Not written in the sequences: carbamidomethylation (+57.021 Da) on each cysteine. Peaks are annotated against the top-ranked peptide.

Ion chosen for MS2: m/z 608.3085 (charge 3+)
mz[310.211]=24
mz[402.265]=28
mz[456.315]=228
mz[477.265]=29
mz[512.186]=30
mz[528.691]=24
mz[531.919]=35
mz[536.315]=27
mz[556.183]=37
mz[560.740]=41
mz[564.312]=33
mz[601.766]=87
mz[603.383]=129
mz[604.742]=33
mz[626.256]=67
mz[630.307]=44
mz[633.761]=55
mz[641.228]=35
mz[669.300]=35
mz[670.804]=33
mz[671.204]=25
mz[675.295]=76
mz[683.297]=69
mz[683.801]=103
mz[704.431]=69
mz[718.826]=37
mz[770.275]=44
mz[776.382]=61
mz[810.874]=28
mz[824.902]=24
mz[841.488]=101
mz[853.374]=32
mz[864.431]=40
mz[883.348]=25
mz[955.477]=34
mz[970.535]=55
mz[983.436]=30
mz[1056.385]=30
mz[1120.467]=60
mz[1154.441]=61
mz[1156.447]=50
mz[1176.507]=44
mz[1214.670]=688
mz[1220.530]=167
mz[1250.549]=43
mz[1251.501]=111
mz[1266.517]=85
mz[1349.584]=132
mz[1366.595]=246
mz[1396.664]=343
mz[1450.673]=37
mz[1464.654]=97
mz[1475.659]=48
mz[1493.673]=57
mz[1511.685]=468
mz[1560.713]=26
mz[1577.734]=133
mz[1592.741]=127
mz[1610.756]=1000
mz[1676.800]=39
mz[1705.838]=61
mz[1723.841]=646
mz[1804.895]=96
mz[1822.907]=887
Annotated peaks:
- y4, 456.315
- y5, 603.383
- y6, 704.431
- y7, 841.488
- y8, 970.535
- y10++, 630.307
- y11, 1396.664
- y12, 1511.685
- y13, 1610.756
- y14, 1723.841
- b5, 564.312
- b10, 1220.530
- b12, 1464.654
- b13, 1577.734
- b14, 1676.800
- y12-H2O, 1493.673
- y13-H2O, 1592.741
- y14-H2O, 1705.838
- b10-H2O++, 601.766
- b11-H2O, 1349.584
- b11-H2O++, 675.295
- a5, 536.315
- parent, 1822.907
- internal PLV, 310.211
- internal VDHC, 512.186
- internal HCEE, 556.183
ID: VLVDHCEEHTFPLVK (confidence 99%)
Calculated monoisotopic mass: 1821.9084 Da | Precursor mass error: -2.6 ppm | Explained intensity: 66% | Backbone bonds with an ion: 13 of 14 | Species: Akkermansia muciniphila | Order taken from the database: C6-E7

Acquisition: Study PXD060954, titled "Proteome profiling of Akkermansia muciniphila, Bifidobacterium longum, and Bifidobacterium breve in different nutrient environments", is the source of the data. Sample from Akkermansia muciniphila ATCC BAA-835. The digest was prepared with trypsin. What were the spectra measured on? timsTOF Pro.